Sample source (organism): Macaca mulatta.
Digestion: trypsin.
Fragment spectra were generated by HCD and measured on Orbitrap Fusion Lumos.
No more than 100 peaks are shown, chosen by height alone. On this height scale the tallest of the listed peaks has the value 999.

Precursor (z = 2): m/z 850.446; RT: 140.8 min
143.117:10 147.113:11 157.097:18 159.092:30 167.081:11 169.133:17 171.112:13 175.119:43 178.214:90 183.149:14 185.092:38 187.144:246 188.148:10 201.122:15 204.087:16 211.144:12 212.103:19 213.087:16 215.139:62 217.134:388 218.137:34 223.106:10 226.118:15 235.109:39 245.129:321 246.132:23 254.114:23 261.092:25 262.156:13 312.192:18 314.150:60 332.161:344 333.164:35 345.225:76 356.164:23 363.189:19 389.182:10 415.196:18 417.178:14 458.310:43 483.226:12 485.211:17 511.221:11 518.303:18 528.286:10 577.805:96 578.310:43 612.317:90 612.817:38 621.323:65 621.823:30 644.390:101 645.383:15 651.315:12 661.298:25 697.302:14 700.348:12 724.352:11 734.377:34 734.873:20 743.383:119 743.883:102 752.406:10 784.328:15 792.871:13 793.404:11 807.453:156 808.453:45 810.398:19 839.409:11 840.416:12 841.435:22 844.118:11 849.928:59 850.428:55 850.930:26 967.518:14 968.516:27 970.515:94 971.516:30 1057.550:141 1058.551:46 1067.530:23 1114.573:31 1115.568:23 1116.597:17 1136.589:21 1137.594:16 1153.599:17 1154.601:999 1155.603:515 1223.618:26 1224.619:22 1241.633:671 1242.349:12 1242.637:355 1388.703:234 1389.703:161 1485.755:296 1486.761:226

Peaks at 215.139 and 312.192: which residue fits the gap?
The match is proline (P): gap 97.053, residue mass 97.053.

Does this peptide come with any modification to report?
No modifications to list.

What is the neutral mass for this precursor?
1698.877 Da [(m/z − 1.00728) × 2].

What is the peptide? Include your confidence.
TLPFSPSYYWIGIR [99%]

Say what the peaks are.
143.117: internal IG-28, 157.097: internal SP-28, 159.092: immonium W, 167.081: internal SP-18, 171.112: internal IG, 175.119: y1, 183.149: internal LP-28, 185.092: internal SP, 187.144: a2, 188.148: a2 13C, 211.144: internal LP, 215.139: b2, 217.134: internal PF-28, 218.137: internal PF-28 13C, 235.109: internal FS, 245.129: internal PF, 246.132: internal PF 13C, 312.192: b3, 314.150: internal PFS-18, 332.161: internal PFS, 333.164: internal PFS 13C, 345.225: y3, 458.310: y4, 511.221: internal PSYY, 528.286: b5-18, 577.805: y9^2, 578.310: y9^2 13C, 612.317: y10-18^2, 612.817: y10-18^2 13C, 621.323: y10^2, 621.823: y10^2 13C, 644.390: y5, 697.302: internal PSYYW, 734.377: y12-18^2, 734.873: y12-18^2 13C, 743.383: y12^2, 743.883: y12^2 13C, 807.453: y6, 808.453: y6 13C, 841.435: precursor-18^2, 970.515: y7, 971.516: y7 13C, 1057.550: y8, 1058.551: y8 13C, 1136.589: y9-18, 1137.594: y9-18 13C, 1154.601: y9, 1155.603: y9 13C, 1223.618: y10-18, 1224.619: y10-18 13C, 1241.633: y10, 1242.637: y10 13C, 1388.703: y11, 1389.703: y11 13C, 1485.755: y12, 1486.761: y12 13C

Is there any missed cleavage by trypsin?
None.

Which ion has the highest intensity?
The peak at m/z 1154.601 comes from y9, that is, the last 9 residues (PSYYWIGIR), charge 1+.

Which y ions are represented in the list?
y1, y3, y4, y5, y6, y7, y8, y9, y10, y11 and y12.